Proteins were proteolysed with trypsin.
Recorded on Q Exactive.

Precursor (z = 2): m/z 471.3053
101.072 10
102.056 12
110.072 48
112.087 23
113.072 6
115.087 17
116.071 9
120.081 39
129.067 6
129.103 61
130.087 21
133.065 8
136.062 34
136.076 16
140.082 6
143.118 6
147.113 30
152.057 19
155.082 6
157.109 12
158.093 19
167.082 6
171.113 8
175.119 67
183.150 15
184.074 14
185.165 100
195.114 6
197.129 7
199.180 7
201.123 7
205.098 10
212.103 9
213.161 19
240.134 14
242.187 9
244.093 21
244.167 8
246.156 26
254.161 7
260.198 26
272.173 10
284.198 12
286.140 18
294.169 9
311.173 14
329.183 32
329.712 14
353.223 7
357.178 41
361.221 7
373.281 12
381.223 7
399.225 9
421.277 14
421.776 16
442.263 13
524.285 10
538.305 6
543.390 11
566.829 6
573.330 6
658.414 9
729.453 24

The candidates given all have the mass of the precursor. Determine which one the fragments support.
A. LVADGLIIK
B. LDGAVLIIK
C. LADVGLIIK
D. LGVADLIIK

Candidate A.

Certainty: 99%
Explained peaks: 129.103 is y1-H2O | 130.087 is y1-NH3 | 147.113 is y1 | 185.165 is a2 | 213.161 is b2 | 242.187 is y2-H2O | 244.093 is internal-ADG | 260.198 is y2 | 284.198 is b3 | 286.140 is internal-VAD | 329.712 is y6++ | 357.178 is internal-ADGL | 373.281 is y3 | 399.225 is b4 | 543.390 is y5 | 658.414 is y6 | 729.453 is y7